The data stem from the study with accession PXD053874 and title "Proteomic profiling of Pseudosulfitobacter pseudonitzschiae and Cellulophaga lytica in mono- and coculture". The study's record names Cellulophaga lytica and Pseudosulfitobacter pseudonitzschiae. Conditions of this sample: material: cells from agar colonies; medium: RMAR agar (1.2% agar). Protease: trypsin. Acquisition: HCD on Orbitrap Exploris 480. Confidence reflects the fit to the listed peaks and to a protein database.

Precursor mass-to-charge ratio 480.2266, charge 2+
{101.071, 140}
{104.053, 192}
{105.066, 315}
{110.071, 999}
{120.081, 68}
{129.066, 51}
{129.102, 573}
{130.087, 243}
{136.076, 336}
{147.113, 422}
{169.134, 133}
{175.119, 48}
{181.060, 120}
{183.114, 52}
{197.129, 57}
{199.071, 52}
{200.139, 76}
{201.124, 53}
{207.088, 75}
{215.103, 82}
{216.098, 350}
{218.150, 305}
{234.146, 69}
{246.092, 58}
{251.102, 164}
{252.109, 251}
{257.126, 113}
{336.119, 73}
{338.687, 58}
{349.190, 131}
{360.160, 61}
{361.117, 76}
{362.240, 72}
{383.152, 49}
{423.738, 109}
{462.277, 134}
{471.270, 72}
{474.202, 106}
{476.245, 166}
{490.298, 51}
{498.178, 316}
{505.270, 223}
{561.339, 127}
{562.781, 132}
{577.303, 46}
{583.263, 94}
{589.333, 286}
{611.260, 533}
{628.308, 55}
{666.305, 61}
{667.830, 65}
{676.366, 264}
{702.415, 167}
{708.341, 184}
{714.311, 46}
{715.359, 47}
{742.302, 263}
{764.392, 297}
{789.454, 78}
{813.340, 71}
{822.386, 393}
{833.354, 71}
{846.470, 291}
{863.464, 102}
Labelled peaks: y1 (147.11), y2 (218.15), y3 (349.19), y4 (462.28), y5 (577.30), y6 (708.34), y7 (822.39), b2 (252.11), b3 (383.15), b4 (498.18), b5 (611.26), b6 (742.30), b7 (813.34), y1-H2O (129.10), y1-NH3 (130.09), y2-H2O (200.14), y2-NH3 (201.12), a5 (583.26), a6 (714.31), internal-NM (246.09), internal-MDL (360.16), internal-NMD (361.12), internal-NMDL (474.20), immonium M (104.05), immonium H (110.07)
Best hit: HNMDLMAK
Conf.: 99%
PTMs: none | Calculated monoisotopic mass: 958.4365 Da | Precursor error: +2.3 ppm | Share of listed intensity explained: 53% | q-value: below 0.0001 | Organism: Cellulophaga lytica | Neutral mass: 958.439 Da
Likely co-fragmented peptide: SQVDYGLDAQKSK, charge 3, m/z 480.25; its peaks: b2 (216.10), y2 (234.15), y3 (362.24), y4 (490.30), y5 (561.34), y6 (676.37), y8 (846.47)